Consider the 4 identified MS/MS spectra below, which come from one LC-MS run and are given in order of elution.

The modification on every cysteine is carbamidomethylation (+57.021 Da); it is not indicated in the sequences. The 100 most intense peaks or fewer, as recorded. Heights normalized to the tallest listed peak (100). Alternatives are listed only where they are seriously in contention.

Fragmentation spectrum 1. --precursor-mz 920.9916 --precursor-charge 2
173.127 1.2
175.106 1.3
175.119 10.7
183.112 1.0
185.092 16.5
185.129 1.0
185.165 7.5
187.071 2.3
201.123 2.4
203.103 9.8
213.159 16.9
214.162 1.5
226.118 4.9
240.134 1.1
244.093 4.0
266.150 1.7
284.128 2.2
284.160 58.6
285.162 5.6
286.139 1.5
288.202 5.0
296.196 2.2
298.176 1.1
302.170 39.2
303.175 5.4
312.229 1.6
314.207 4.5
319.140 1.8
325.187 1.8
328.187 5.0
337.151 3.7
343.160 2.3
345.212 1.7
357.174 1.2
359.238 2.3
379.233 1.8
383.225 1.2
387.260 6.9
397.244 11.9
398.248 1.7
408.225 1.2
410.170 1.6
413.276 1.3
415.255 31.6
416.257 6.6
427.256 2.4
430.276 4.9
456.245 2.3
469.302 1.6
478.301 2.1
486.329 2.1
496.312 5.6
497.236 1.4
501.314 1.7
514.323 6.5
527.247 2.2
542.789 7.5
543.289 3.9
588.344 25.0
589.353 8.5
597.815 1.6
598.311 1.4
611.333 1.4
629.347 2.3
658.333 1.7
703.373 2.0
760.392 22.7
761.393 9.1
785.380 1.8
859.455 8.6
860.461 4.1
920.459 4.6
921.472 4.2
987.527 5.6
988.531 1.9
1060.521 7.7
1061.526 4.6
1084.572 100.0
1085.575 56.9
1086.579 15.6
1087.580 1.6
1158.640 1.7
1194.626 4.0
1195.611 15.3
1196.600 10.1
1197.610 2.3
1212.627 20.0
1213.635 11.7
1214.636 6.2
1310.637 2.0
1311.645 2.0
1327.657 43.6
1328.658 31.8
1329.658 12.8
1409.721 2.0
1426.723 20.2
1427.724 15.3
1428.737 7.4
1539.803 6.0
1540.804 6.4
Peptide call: TTVLVDQPQVGDSAAALR
Certainty: firm, 99%
Fragment ions:
mz,ion
1084.572,y11
284.160,b3-H2O
1085.575,y11 M+1
1327.657,y13
302.170,b3
1328.658,y13 M+1
415.255,b4
588.344,y6
760.392,y8
1426.723,y14
1212.627,y12
213.159,internal VL
185.092,b2-H2O
1086.579,y11 M+2
1195.611,y12-NH3
1427.724,y14 M+1
1329.658,y13 M+2
397.244,b4-H2O
1213.635,y12 M+1
175.119,y1
203.103,b2
761.393,y8 M+1
859.455,y9
589.353,y6 M+1
185.165,internal VL-CO
542.789,y11++
1428.737,y14 M+2
387.260,a4
416.257,b4 M+1
514.323,b5
1540.804,y15 M+1
1214.636,y12 M+2
1539.803,y15
496.312,b5-H2O
987.527,y10
285.162,b3-H2O M+1
303.175,b3 M+1
328.187,internal LVD
288.202,y2
430.276,y4
226.118,internal QP
314.207,internal TVL
860.461,y9 M+1
244.093,internal DQ
1194.626,y12-H2O
543.289,y11++ M+1
201.123,internal TV
427.256,internal VLVD
359.238,y3
456.245,internal LVDQ
343.160,internal VDQ
629.347,b6
296.196,internal TVL-H2O
486.329,a5
1310.637,y13-NH3
1311.645,y13-NH3 M+1
703.373,y7
988.531,y10 M+1
325.187,internal PQV
501.314,y5
398.248,b4-H2O M+1
1087.580,y11 M+3
312.229,internal VLV
597.815,y12-H2O++
214.162,internal VL M+1
497.236,internal PQVGD
611.333,b6-H2O
175.106,a2
413.276,internal TVLV
173.127,internal TV-CO
183.112,internal TV-H2O
185.129,internal AL

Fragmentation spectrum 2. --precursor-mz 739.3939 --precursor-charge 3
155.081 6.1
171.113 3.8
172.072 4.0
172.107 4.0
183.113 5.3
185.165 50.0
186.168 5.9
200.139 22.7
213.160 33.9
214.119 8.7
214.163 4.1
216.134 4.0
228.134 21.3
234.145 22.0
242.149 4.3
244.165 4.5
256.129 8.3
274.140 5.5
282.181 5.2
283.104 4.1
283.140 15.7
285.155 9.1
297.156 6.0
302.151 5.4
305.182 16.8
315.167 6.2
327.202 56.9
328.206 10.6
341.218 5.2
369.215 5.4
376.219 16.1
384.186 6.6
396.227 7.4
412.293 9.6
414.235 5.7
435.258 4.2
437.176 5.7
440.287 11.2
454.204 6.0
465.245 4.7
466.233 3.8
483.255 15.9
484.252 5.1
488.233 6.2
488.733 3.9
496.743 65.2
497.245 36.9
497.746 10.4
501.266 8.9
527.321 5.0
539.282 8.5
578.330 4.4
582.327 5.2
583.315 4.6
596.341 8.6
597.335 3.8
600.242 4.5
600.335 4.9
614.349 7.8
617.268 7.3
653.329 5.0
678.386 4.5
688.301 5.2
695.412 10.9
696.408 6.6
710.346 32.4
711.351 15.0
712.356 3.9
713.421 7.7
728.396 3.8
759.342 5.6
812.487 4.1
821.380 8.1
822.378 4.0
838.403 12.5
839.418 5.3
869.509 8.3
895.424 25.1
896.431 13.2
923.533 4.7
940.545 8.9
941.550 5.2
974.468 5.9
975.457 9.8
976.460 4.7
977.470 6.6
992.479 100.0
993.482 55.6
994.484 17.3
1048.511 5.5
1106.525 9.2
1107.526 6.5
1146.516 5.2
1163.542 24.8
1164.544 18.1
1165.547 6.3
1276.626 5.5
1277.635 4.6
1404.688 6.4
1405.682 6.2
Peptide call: IVNISSVVGAIGNPGQGNYAASK
Certainty: firm, 99%
Fragment ions:
mz,ion
992.479,y10
496.743,y10++
327.202,b3
993.482,y10 M+1
185.165,a2
497.245,y10++ M+1
213.160,b2
710.346,y7
895.424,y9
1163.542,y12
200.139,internal NI-CO
234.145,y2
228.134,internal NI
1164.544,y12 M+1
994.484,y10 M+2
305.182,y3
376.219,y4
283.140,internal PGQ
711.351,y7 M+1
896.431,y9 M+1
838.403,y8
440.287,b4
695.412,b7-H2O
328.206,b3 M+1
497.746,y10++ M+2
975.457,y10-NH3
412.293,a4
1106.525,y11
285.155,internal IGN
940.545,b10
214.119,internal VN
596.341,b6-H2O
539.282,y5
256.129,internal SSV-H2O
869.509,b9
821.380,y8-NH3
614.349,b6
713.421,b7
617.268,internal PGQGNY
1107.526,y11 M+1
1404.688,y15
1165.547,y12 M+2
1405.682,y15 M+1
488.233,y10-NH3++
315.167,internal NIS
155.081,internal PG
454.204,internal PGQGN
297.156,internal NIS-H2O
186.168,a2 M+1
974.468,y10-H2O
414.235,internal VNIS
1276.626,y13
274.140,internal SSV
1146.516,y12-NH3
941.550,b10 M+1
341.218,internal VGAI
527.321,b5
653.329,y6
976.460,y10-NH3 M+1
1277.635,y13 M+1
242.149,internal GAI
214.163,b2 M+1
812.487,b8
822.378,y8-NH3 M+1
216.134,y2-H2O
172.072,internal GN
488.733,y10-NH3++ M+1
712.356,y7 M+2
171.113,internal IG

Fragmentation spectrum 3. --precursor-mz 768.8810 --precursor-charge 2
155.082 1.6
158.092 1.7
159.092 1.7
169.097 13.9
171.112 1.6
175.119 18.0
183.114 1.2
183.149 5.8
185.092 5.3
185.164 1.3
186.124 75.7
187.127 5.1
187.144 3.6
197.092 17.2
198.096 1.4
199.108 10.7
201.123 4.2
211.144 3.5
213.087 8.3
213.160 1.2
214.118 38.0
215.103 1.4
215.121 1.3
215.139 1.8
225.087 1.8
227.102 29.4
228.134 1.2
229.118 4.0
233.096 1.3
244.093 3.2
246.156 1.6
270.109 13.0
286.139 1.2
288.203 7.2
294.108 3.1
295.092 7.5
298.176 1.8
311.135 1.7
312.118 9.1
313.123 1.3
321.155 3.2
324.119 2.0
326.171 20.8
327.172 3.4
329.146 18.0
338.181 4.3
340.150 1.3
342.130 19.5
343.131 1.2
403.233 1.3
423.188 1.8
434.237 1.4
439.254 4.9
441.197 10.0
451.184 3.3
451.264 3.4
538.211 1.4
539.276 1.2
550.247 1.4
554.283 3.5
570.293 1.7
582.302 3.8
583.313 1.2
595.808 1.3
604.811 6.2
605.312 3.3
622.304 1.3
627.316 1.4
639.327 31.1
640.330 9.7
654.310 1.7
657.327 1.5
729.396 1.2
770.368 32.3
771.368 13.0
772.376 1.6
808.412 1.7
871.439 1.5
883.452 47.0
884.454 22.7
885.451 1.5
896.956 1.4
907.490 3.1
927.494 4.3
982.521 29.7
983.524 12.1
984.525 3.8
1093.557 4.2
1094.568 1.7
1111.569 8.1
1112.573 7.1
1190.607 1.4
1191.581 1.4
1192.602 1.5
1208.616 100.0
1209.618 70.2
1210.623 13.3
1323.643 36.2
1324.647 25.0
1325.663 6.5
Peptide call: NVDPEVLMGMLYR
Certainty: firm, 99%
Fragment ions:
mz,ion
1208.616,y10
186.124,a2
1209.618,y10 M+1
883.452,y7
214.118,b2
1323.643,y11
639.327,y5
982.521,y8
227.102,internal PE
1324.647,y11 M+1
884.454,y7 M+1
326.171,internal PEV
342.130,internal DPE
329.146,b3
175.119,y1
197.092,b2-NH3
1210.623,y10 M+2
983.524,y8 M+1
199.108,internal PE-CO
441.197,internal VDPE
640.330,y5 M+1
312.118,b3-NH3
213.087,internal DP
1111.569,y9
1112.573,y9 M+1
604.811,y10++
185.092,internal DP-CO
187.127,a2 M+1
439.254,internal PEVL
338.181,y2
1093.557,y9-H2O
201.123,internal EV-CO
229.118,internal EV
582.302,y4
984.525,y8 M+2
451.264,y3
327.172,internal PEV M+1
605.312,y10++ M+1
321.155,y2-NH3
324.119,internal DPE-H2O
1094.568,y9-H2O M+1
570.293,internal PEVLM
311.135,b3-H2O
158.092,y1-NH3
654.310,b6
885.451,y7 M+2
198.096,b2-NH3 M+1
434.237,y3-NH3
538.211,b5-NH3
1191.581,y10-NH3
215.103,internal VD
1190.607,y10-H2O
627.316,internal PEVLMG
215.121,b2 M+1
595.808,y10-H2O++
185.164,internal VL-CO
622.304,y5-NH3
313.123,b3-NH3 M+1
343.131,internal DPE M+1
213.160,internal VL

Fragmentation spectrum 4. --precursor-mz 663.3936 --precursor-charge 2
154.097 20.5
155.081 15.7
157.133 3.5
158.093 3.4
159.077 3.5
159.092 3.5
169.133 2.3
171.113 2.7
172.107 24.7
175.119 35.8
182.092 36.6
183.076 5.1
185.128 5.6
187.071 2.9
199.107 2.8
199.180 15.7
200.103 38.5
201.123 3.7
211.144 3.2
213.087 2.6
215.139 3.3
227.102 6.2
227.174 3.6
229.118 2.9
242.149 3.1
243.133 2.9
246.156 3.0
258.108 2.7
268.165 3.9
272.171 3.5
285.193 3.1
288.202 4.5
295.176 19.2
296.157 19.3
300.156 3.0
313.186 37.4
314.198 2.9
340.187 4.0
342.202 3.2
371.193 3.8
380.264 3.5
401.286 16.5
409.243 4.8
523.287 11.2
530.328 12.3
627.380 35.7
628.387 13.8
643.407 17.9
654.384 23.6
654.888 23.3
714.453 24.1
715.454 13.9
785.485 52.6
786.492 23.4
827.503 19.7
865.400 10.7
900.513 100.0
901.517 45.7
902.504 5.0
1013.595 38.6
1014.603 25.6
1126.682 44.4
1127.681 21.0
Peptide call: QALIDAALELIR
Certainty: firm, 99%
Fragment ions:
mz,ion
900.513,y8
785.485,y7
901.517,y8 M+1
1126.682,y10
1013.595,y9
200.103,b2
313.186,b3
182.092,b2-H2O
175.119,y1
1014.603,y9 M+1
172.107,a2
714.453,y6
654.384,prec-H2O++
786.492,y7 M+1
654.888,prec-H2O++ M+1
1127.681,y10 M+1
296.157,b3-NH3
295.176,b3-H2O
643.407,y5
401.286,y3
199.180,internal LI-CO
715.454,y6 M+1
530.328,y4
523.287,b5-H2O
185.128,internal AL
183.076,b2-NH3
409.243,b4-NH3
288.202,y2
371.193,internal IDAA
201.123,internal ID-CO
227.174,internal LI
157.133,internal AL-CO
159.077,internal DA-CO
158.093,y1-NH3
215.139,internal LE-CO
342.202,internal LID
285.193,a3
300.156,internal IDA
187.071,internal DA
243.133,internal LE
229.118,internal ID
258.108,internal DAA

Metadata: Species in the dataset: Alteromonas macleodii and Ruegeria pomeroyi DSS-3. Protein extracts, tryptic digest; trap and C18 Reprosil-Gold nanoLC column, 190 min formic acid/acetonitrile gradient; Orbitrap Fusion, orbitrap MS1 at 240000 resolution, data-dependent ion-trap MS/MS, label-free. Sample details: strain: DSS-3; material: cells; medium: acetate. enzyme=trypsin. Data were collected on Orbitrap Fusion.